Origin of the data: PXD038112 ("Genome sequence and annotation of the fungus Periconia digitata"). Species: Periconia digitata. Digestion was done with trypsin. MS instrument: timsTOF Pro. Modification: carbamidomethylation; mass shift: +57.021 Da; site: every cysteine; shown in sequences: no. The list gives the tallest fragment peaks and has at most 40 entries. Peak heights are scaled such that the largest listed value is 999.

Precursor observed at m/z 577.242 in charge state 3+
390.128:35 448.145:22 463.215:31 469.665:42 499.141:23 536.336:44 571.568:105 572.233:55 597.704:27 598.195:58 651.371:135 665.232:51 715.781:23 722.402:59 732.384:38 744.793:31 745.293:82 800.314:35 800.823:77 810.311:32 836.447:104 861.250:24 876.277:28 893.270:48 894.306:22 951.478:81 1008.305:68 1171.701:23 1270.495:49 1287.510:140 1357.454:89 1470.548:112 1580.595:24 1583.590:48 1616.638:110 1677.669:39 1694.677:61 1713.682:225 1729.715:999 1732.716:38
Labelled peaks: parent (1729.715), y_11 (1287.510), y_5 (651.371), b_13 (1470.548), y_14 (1616.638), parent-NH3^3 (571.568), y_7 (836.447), b_12 (1357.454), y_8 (951.478), b_9 (1008.305), y_6 (722.402), y_11-NH3 (1270.495), b_14 (1583.590), y_4 (536.336), y_14-NH3^2 (800.314), y_13^2 (744.793), ADYL internal (463.215), b_8-H2O (876.277)
Rank 1: LQSNPGEDNADYLLK, carrying an iron(III) ion in place of three protons (+52.911 Da) at an undetermined site [0.90]
From protein: Tubulin-specific chaperone A (PDIGIT_LOCUS8440, A0A9W4XNW0) | Residues: 38-52 | Measured neutral mass: 1728.704 Da